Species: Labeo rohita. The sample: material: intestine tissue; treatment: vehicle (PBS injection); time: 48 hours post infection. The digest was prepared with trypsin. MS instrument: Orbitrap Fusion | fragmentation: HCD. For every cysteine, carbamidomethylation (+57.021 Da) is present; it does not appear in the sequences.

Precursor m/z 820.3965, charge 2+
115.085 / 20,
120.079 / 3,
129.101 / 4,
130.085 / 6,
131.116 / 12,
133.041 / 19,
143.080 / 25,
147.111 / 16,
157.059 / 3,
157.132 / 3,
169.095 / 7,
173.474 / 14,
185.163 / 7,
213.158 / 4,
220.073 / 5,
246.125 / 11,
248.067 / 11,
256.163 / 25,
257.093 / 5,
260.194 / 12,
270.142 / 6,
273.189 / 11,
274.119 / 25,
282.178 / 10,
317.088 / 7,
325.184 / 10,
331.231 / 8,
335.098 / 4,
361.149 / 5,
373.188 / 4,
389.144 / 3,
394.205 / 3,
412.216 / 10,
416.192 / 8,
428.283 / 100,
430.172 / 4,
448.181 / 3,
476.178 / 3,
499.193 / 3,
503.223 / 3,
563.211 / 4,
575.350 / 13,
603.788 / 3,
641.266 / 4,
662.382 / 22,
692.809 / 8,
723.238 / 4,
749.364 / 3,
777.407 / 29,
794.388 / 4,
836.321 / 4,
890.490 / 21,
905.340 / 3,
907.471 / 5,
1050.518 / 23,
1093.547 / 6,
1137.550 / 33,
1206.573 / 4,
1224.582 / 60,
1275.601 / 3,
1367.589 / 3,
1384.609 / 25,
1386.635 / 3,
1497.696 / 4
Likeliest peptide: (carb)-VLCSSCLDSFPALK (80%)
Matched peaks: 147.111 -> y(1)+, 260.194 -> y(2)+, 331.231 -> y(3)+, 428.283 -> y(4)+, 575.350 -> y(5)+, 662.382 -> y(6)+, 777.407 -> y(7)+, 890.490 -> y(8)+, 1050.518 -> y(9)+, 1137.550 -> y(10)+, 1224.582 -> y(11)+, 1384.609 -> y(12)+, 692.809 -> y(12)++, 1497.696 -> y(13)+, 143.080 -> b(1)+, 256.163 -> b(2)+, 416.192 -> b(3)+, 503.223 -> b(4)+, 129.101 -> y(1)-H2O+, 130.085 -> y(1)-NH3+, 1206.573 -> y(11)-H2O+, 603.788 -> y(11)-H2O++, 1367.589 -> y(12)-NH3+, 115.085 -> a(1)+, 169.095 -> int(PA), 220.073 -> int(CS-CO), 246.125 -> int(LC-CO), 248.067 -> int(CS), 274.119 -> int(LC), 282.178 -> int(PAL), 317.088 -> int(CSS-H2O), 335.098 -> int(CSS), 361.149 -> int(LCS), 389.144 -> int(CLD), 448.181 -> int(LCSS), 476.178 -> int(SCLD), 120.079 -> immonium F, 133.041 -> immonium C(cam)